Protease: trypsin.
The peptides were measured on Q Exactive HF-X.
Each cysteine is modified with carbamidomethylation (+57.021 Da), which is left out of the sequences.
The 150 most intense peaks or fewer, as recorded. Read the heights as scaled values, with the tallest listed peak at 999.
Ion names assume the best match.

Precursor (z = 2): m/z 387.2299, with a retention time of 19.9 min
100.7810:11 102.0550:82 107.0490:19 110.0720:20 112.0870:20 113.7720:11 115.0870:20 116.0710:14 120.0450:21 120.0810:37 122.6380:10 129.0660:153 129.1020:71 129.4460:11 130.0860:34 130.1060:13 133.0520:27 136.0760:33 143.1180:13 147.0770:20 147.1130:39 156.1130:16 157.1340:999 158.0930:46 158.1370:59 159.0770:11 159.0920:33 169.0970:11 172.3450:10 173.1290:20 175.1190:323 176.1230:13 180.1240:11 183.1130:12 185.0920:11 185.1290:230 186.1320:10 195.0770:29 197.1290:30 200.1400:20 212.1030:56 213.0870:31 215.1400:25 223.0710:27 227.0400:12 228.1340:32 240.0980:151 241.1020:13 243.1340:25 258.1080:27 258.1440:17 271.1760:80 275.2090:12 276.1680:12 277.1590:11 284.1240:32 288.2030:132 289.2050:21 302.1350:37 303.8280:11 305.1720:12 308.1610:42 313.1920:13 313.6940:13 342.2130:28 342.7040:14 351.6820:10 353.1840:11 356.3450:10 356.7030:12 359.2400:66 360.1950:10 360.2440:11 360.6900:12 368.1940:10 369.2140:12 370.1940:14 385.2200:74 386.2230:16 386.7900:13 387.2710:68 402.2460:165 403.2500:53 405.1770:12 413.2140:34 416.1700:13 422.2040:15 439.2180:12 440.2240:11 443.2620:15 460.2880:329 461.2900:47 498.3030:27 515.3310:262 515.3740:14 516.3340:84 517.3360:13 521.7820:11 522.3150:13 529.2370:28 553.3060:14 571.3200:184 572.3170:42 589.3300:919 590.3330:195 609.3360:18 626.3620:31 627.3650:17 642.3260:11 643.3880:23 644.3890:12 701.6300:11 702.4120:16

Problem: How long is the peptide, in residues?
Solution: 7 residues.

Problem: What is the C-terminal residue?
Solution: R (arginine).

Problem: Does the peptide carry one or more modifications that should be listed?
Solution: Negative.

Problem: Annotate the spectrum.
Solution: 175.1190: y1; 288.2030: y2; 359.2400: y3; 460.2880: y4; 589.3300: y5; 702.4120: y6; 185.1290: b2; 158.0930: y1-NH3; 271.1760: y2-NH3; 342.2130: y3-NH3; 443.2620: y4-NH3; 571.3200: y5-H2O; 342.7040: y6-H2O++; 157.1340: a2; 215.1400: int IE-CO; 243.1340: int IE; 284.1240: int ETA-H2O; 302.1350: int ETA; 102.0550: E immonium; 112.0870: R-NH3 immonium; 158.1370: a2 13C; 176.1230: y1 13C; 186.1320: b2 13C; 289.2050: y2 13C; 360.2440: y3 13C; 461.2900: y4 13C; 590.3330: y5 13C

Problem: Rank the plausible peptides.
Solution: AIETAIR
Estimated confidence: secure, 99%
Alternative assignments: n/a

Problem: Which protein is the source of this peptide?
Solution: Ribosome-recycling factor (frr, P9WGY1, Mycobacterium tuberculosis), residues 77 to 83.